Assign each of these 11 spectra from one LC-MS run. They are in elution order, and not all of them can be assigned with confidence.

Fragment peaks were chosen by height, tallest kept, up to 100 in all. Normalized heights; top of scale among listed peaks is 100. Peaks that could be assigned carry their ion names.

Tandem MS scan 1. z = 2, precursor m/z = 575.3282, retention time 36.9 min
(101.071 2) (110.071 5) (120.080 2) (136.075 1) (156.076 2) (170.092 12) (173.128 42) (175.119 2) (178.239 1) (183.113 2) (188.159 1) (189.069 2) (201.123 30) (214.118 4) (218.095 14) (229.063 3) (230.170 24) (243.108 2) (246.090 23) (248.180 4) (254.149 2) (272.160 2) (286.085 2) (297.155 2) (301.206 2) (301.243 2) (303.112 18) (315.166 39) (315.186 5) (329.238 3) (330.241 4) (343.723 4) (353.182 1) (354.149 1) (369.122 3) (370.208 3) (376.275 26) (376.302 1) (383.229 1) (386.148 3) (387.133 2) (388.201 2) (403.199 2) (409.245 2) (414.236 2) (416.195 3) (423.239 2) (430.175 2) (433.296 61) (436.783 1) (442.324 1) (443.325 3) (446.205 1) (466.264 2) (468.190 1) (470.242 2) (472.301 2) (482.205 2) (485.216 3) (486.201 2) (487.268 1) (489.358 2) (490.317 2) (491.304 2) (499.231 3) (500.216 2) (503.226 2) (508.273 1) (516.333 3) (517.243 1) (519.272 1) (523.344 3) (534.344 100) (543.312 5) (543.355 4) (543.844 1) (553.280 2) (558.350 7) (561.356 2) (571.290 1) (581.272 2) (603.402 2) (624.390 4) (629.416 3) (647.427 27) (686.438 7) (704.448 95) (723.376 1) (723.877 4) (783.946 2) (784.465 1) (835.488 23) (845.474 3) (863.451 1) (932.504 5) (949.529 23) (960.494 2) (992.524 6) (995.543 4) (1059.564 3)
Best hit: unidentified

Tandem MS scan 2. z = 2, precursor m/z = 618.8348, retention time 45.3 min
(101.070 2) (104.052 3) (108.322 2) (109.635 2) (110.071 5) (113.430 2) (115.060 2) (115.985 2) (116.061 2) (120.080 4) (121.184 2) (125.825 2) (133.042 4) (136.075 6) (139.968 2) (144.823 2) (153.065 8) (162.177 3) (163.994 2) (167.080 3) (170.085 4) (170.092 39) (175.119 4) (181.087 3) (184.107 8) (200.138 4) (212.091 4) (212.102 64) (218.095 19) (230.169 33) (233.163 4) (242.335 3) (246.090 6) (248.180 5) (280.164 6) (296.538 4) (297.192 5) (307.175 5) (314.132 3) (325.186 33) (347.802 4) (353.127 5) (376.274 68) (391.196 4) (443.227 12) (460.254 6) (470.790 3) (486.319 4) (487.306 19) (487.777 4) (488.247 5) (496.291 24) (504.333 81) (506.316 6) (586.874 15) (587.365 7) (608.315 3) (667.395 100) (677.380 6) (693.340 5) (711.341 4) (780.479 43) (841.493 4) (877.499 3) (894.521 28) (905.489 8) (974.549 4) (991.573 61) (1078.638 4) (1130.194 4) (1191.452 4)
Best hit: unknown

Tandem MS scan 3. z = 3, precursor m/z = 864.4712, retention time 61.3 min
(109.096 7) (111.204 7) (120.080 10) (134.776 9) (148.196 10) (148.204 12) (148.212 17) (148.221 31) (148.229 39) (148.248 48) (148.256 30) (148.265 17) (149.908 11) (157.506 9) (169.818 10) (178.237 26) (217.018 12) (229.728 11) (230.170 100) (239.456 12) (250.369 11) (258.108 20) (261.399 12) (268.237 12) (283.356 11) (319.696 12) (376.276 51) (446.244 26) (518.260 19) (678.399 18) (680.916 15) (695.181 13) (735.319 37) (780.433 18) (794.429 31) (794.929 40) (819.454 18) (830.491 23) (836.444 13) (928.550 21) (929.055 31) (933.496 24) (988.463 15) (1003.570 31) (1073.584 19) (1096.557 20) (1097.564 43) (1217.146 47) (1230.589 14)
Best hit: no confident match

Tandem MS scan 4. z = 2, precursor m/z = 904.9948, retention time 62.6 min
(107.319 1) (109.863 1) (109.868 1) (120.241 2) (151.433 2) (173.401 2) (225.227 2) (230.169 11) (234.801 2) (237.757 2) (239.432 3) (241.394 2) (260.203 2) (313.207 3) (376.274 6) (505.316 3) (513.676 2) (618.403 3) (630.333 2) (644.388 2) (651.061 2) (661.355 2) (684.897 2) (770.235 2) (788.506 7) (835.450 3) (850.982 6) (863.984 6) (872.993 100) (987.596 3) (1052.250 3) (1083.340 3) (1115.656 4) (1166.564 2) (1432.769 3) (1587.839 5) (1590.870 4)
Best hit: no confident match

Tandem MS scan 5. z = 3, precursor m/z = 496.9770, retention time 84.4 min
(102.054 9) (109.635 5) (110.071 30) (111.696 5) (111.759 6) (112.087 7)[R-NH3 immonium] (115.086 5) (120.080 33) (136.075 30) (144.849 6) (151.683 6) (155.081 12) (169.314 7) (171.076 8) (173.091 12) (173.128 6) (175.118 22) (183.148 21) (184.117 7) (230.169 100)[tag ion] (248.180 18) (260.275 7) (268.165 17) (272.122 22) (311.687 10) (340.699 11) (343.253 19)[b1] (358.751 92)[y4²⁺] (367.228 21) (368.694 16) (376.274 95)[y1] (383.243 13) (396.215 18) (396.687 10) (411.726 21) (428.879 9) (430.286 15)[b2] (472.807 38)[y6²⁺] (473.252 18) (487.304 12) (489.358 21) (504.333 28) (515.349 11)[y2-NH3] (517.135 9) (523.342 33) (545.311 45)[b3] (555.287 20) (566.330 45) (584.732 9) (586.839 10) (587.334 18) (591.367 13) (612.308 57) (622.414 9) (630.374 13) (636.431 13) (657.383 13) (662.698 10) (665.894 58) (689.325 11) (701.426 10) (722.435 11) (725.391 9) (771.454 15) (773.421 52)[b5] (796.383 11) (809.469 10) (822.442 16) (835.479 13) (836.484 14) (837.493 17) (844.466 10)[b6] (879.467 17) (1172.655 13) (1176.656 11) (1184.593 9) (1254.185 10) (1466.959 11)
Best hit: [+229.1629]-LSDLDALRK[+229.1629] [75%]

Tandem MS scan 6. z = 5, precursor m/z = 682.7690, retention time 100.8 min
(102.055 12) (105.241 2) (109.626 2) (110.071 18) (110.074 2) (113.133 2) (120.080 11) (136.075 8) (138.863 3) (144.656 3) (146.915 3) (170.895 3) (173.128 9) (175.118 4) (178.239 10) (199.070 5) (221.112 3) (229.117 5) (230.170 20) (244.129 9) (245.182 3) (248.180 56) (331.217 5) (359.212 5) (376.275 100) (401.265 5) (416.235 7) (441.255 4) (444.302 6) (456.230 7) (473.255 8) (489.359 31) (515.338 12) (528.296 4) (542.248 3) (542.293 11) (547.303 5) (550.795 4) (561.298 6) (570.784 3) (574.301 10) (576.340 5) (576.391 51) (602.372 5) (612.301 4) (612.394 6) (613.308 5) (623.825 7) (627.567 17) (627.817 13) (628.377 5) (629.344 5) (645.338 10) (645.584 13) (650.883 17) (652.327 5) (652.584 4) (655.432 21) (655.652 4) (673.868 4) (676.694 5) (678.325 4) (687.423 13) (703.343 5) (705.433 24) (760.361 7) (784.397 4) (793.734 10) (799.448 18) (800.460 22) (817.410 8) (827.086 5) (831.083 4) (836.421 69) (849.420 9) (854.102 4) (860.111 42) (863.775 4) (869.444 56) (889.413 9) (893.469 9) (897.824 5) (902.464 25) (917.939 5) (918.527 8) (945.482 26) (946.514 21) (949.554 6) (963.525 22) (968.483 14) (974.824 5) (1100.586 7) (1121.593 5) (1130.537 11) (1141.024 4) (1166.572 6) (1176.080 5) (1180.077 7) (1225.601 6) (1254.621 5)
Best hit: none found

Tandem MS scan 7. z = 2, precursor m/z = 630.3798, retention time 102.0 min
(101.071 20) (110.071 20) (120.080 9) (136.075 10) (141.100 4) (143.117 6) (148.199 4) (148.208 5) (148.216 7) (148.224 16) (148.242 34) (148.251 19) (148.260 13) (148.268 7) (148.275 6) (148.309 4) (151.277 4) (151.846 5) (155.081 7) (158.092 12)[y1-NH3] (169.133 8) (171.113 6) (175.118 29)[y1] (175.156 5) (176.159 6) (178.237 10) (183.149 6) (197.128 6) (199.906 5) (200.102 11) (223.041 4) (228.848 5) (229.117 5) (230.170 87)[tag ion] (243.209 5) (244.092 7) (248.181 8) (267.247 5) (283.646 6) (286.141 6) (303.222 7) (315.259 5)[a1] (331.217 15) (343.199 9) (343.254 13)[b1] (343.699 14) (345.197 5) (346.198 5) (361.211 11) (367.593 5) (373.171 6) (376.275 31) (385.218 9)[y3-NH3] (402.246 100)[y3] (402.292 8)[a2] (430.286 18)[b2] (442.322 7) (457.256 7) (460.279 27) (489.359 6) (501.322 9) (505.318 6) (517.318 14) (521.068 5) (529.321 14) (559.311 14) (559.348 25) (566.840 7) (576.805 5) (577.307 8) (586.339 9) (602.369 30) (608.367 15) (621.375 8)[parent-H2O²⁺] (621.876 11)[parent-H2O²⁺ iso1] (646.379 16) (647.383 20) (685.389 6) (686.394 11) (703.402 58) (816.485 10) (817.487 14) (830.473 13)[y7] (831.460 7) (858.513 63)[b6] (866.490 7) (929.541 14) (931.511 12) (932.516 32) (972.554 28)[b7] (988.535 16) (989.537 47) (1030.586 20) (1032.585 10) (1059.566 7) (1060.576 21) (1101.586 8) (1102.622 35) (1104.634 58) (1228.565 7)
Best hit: [+229.1629]-ISELSVNLR [60%]

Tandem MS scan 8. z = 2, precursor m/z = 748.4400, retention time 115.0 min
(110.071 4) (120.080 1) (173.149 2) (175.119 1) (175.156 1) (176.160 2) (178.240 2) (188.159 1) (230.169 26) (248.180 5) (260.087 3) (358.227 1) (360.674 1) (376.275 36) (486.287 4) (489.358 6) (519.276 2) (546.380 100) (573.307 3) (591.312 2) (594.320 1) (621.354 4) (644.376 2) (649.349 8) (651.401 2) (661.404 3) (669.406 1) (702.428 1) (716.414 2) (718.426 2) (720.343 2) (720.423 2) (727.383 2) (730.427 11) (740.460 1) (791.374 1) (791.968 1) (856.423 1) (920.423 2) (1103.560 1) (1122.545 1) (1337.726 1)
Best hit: no peptide assigned

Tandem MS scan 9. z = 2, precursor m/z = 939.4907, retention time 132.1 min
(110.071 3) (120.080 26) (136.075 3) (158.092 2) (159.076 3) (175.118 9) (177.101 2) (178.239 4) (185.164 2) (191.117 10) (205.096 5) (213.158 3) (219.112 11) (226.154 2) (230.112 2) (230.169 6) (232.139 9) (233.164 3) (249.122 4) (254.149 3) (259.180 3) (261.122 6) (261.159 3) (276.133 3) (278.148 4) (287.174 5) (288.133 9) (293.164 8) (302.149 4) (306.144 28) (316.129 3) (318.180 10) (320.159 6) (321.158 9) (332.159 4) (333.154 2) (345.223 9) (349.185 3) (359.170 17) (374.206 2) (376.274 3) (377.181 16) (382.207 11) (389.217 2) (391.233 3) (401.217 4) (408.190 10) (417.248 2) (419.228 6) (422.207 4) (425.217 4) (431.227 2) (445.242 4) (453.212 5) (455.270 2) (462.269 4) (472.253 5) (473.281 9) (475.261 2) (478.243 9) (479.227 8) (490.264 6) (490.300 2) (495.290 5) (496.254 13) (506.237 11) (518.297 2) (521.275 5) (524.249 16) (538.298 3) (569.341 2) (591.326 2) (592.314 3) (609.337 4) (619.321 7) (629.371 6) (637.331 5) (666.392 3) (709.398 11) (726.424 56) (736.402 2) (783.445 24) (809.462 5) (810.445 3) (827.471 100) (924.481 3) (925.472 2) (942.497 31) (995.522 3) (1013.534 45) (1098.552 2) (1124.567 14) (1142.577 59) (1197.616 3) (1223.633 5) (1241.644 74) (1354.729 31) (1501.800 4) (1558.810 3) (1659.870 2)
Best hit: unassigned

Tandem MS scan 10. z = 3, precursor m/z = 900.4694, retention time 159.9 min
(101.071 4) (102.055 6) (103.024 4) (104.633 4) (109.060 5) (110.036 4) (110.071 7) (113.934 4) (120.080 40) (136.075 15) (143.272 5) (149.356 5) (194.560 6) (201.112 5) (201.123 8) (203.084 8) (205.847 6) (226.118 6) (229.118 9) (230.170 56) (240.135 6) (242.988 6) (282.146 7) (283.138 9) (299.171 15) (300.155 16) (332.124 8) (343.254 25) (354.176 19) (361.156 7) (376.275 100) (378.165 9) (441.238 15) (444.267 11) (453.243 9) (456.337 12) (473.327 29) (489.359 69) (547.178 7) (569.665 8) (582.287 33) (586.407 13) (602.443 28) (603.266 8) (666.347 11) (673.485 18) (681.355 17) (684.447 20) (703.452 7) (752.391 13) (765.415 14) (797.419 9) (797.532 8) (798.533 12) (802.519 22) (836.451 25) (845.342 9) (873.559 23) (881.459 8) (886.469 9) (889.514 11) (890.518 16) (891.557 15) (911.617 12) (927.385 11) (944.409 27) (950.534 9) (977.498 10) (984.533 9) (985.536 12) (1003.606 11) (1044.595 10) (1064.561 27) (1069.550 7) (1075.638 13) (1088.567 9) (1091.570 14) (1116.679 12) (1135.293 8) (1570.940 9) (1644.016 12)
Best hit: unassigned

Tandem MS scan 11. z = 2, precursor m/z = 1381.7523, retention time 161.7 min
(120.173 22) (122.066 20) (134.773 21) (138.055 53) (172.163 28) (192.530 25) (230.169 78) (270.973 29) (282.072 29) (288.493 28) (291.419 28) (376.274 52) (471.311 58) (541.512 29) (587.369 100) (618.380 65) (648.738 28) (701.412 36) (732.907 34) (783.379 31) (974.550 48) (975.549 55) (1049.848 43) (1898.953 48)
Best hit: unassigned

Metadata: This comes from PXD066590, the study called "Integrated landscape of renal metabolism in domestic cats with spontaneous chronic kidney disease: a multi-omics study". The sample comes from Felis catus. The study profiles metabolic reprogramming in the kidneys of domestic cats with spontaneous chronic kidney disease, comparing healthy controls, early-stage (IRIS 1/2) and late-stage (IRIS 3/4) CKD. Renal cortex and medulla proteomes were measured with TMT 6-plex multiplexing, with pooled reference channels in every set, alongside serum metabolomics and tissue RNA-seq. Sample details: material: kidney cortex. Enzymatic digestion was performed using trypsin. Recorded on Orbitrap Fusion Lumos.